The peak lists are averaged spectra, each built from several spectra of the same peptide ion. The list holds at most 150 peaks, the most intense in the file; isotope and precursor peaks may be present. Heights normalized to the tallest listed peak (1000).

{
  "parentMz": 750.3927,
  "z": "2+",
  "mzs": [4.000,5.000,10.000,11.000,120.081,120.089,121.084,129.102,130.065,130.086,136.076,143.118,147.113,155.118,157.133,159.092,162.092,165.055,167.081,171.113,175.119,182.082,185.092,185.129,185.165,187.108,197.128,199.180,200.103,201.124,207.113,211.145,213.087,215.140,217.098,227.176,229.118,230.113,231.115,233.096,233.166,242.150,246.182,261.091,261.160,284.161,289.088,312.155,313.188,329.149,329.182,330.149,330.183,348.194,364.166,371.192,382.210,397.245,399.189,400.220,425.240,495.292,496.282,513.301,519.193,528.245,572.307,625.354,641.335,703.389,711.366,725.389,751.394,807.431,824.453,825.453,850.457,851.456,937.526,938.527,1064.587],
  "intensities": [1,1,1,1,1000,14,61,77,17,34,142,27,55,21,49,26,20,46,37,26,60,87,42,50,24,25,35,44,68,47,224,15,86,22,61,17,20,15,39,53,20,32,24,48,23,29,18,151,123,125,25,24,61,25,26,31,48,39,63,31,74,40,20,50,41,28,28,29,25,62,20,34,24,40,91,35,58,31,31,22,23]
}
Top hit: IAQLSPDVIFSFY
Estimated probability: 98%
Mods: none; Chemical formula: C73H106N14O20; Monoisotopic mass: 1498.7708 Da; Matched intensity: 64%; Species: Escherichia coli; Order not fixed by the main ion series: I1-A2, L4-S5, P6-D7, F10-S11
Assigned peaks:
- 120.081: F immonium
- 312.155: PDV internal
- 136.076: Y immonium
- 329.149: y2+
- 313.188: b3+
- 824.453: b8+
- 182.082: y1+
- 213.087: PD internal
- 425.240: PDVI internal
- 200.103: AQ internal
- 399.189: SPDV internal
- 330.183: IFS-H2O internal
- 121.084: F immonium iso1
- 513.301: b5+
- 185.129: b2+
- 157.133: a2+
- 201.124: LS internal
- 185.092: SP internal
- 495.292: b5-H2O+
- 807.431: b8-NH3+
- 167.081: SP-H2O internal
- 825.453: b8+ iso1
- 725.389: b7+
- 242.150: QL internal
- 937.526: b9+
- 400.220: AQLS internal
- 572.307: PDVIF internal
- 348.194: IFS internal
- 329.182: QLS internal
- 330.149: y2+ iso1
- 261.160: IF internal
- 938.527: b9+ iso1
- 233.166: IF-CO internal
- 496.282: b5-NH3+

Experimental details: The sample originates from Escherichia coli. The method of fragmentation was HCD.